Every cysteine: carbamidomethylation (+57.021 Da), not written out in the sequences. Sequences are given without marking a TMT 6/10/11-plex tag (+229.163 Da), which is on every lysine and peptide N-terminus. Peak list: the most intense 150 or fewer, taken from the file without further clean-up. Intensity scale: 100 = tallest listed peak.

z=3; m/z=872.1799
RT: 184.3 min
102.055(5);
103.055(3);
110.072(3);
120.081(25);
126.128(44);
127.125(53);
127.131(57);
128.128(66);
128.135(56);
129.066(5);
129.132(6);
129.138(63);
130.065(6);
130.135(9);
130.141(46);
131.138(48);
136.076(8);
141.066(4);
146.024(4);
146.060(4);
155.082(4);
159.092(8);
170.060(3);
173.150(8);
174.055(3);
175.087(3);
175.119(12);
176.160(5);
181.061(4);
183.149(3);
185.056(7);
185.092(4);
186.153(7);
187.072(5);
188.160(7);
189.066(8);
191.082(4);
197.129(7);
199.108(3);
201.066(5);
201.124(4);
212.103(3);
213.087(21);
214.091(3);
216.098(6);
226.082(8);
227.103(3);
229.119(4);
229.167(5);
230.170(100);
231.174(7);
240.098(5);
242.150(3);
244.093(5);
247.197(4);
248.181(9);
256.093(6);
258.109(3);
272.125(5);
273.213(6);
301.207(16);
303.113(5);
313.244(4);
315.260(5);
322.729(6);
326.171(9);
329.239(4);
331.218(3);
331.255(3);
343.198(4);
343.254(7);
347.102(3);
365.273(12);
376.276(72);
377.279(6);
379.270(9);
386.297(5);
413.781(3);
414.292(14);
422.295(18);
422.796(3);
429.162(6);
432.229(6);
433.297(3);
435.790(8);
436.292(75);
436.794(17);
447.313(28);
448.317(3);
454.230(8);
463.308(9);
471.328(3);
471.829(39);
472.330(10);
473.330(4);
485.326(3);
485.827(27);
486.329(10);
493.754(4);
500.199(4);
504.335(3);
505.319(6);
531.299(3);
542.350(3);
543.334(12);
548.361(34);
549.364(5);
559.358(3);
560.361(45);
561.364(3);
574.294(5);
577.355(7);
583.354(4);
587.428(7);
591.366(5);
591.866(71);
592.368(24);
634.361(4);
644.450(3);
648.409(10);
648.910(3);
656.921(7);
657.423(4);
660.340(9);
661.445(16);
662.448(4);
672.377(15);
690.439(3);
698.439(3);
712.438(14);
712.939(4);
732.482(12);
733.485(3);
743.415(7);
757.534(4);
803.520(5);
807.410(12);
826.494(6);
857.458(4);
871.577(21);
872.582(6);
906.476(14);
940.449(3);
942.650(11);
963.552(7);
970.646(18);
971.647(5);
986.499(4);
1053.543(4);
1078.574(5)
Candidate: KGINVPDLQIDCAALTAK
Probability: 99%
Modifications: only the fixed ones | Formula: C107[13C]12H203N26[15N]3O33S | Cleavages seen: 16 of 17 | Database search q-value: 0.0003 | Organism: Emiliania huxleyi | Neutral mass: 2613.518 Da
Assigned peaks: 126.13 tag reporter; 127.13 tag reporter; 127.13 tag reporter; 128.13 tag reporter; 128.14 tag reporter; 129.13 tag reporter; 129.14 tag reporter; 130.14 tag reporter; 130.14 tag reporter; 131.14 tag reporter; 230.17 intact tag; 231.17 intact tag 13C; 303.11 int. CAA; 322.73 b2^2+; 326.17 int. PDL; 347.10 int. DCA; 376.28 y1; 377.28 y1 13C; 379.27 b3^2+; 436.29 b4^2+; 436.79 b4^2+ 13C; 447.31 y2; 448.32 y2 13C; 454.23 int. PDLQ; 485.83 b5^2+; 486.33 b5^2+ 13C; 548.36 y3; 549.36 y3 13C; 583.35 b7-NH3^2+; 587.43 b1; 591.87 b7^2+; 592.37 b7^2+ 13C; 644.45 b2; 648.41 b8^2+; 648.91 b8^2+ 13C; 661.45 y4; 662.45 y4 13C; 712.44 b9^2+; 712.94 b9^2+ 13C; 732.48 y5; 733.49 y5 13C; 757.53 b3; 803.52 y6; 826.49 b11^2+; 942.65 a5; 963.55 y7; 970.65 b5; 971.65 b5 13C; 1078.57 y8

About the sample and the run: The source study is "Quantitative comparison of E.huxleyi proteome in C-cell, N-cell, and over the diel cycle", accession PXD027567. The biological material was derived from Emiliania huxleyi. The enzyme used for digestion was trypsin. MS instrument: Q Exactive HF | fragmentation: HCD.